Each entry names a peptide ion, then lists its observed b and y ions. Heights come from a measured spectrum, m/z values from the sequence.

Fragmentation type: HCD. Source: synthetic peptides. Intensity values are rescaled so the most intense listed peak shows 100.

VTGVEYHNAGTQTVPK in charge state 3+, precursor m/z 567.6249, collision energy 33
147.113	9	y1
201.123	21	b2
244.166	100	y2
258.145	5	b3
343.234	4	y3
444.282	3	y4
526.778	12	y10²⁺
572.340	1	y5
608.309	10	y11²⁺
672.831	10	y12²⁺
722.365	3	y13²⁺
730.409	7	y7
750.876	30	y14²⁺
801.400	29	y15²⁺
915.489	18	y9
1052.548	8	y10
1215.612	3	y11
1257.586	9	b12
1358.634	6	b13

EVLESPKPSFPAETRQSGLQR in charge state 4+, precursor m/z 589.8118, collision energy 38
175.119	20	y1
229.118	9	b2
414.890	11	y11³⁺
473.265	23	y8²⁺
525.274	4	y14³⁺
537.786	8	y9²⁺
560.315	2	y5
567.973	4	y15³⁺
573.305	30	y10²⁺
600.323	2	y16³⁺
621.831	50	y11²⁺
629.334	9	y17³⁺
672.348	3	y18³⁺
688.374	3	y6
695.365	6	y12²⁺
710.043	4	y19³⁺
738.881	11	y13²⁺
756.883	4	b14²⁺
787.408	100	y14²⁺
851.455	7	y15²⁺
899.982	6	y16²⁺
943.498	3	y17²⁺

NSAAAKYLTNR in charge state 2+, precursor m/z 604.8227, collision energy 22
175.119	7	y1
202.082	32	b2
273.119	29	b3
344.156	50	b4
390.210	25	y3
415.194	38	b5
468.767	26	y8²⁺
503.294	24	y4
504.285	57	y9²⁺
543.289	9	b6
547.801	35	y10²⁺
666.357	100	y5
706.352	9	b7
794.452	50	y6
819.436	11	b8
865.489	58	y7
936.526	55	y8
1007.563	18	y9

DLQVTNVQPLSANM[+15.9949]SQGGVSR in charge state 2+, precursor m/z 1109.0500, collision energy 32
175.119	8	y1
229.118	28	b2
262.151	18	y2
357.177	100	b3
361.219	3	y3
418.241	6	y4
456.245	36	b4
475.262	22	y5
555.254	2	y11²⁺
557.293	18	b5
603.321	8	y6
660.322	8	y13²⁺
671.336	12	b6
690.353	13	y7
770.404	49	b7
837.388	6	y8
881.431	9	y17²⁺
898.463	5	b8
951.431	14	y9
1022.468	13	y10
1109.500	27	y11
1222.584	4	y12
1319.637	100	y13
1447.696	31	y14
1546.764	6	y15
1660.807	6	y16
1761.855	7	y17

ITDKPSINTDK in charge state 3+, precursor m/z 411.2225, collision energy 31
147.113	9	y1
215.139	5	b2
262.140	6	y2
278.160	1	b5²⁺
363.187	6	y3
387.703	10	y7²⁺
451.751	25	y8²⁺
477.230	15	y4
509.264	7	y9²⁺
559.788	38	y10²⁺
590.314	4	y5
642.346	3	b6
677.346	10	y6
755.430	1	b7
774.399	100	y7
902.494	5	y8
1017.521	1	y9

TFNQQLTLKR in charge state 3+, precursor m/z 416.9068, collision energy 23
175.119	2	y1
249.123	10	b2
259.176	1	y4²⁺
303.214	1	y2
315.719	1	y5²⁺
363.166	1	b3
379.748	2	y6²⁺
416.298	2	y3
443.777	7	y7²⁺
491.225	1	b4
500.799	100	y8²⁺
517.346	4	y4
574.333	18	y9²⁺
619.283	1	b5
630.430	3	y5
732.367	1	b6
758.488	4	y6
886.547	1	y7